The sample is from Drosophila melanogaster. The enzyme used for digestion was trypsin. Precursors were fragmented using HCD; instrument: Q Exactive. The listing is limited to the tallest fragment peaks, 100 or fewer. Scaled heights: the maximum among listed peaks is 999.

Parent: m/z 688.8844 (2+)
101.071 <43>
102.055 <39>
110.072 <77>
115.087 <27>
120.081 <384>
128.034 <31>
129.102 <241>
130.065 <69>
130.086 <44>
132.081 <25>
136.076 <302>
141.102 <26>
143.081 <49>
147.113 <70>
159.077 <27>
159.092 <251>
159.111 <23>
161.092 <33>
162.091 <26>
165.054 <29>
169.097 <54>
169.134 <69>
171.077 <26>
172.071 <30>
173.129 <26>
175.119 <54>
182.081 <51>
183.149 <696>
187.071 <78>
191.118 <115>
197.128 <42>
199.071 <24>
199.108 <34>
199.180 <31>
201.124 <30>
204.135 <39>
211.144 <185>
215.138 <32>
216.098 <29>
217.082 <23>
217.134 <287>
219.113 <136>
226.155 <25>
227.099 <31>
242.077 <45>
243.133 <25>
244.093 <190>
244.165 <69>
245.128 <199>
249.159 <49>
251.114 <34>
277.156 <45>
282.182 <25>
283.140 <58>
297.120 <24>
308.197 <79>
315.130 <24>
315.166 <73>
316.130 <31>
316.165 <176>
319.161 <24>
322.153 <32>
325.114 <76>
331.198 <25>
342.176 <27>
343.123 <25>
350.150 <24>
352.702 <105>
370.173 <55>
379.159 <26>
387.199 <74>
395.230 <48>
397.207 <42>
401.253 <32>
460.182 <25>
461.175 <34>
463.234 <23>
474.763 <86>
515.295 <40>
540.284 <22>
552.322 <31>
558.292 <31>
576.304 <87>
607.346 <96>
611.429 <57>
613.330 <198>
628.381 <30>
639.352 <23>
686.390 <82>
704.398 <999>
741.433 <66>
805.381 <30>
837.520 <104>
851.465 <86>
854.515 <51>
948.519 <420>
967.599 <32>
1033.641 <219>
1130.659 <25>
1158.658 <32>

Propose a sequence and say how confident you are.
FAPIPFPPLSYK
Estimated confidence: 99%

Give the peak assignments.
{"y6": 704.398, "y8": 948.519, "immonium F": 120.081, "immonium Y": 136.076, "y1-H2O": 129.102, "b3": 316.165, "b2": 219.113, "a2": 191.118, "y6++": 352.702, "y5": 607.346, "y8++": 474.763, "y7": 851.465, "y6-H2O": 686.390, "internal-PIP": 308.197, "y1": 147.113, "internal-PPLS": 395.230, "y1-NH3": 130.086, "y3": 397.207, "y10": 1158.658, "internal-PPLSY": 558.292, "internal-API": 282.182, "internal-PFPPLS": 639.352}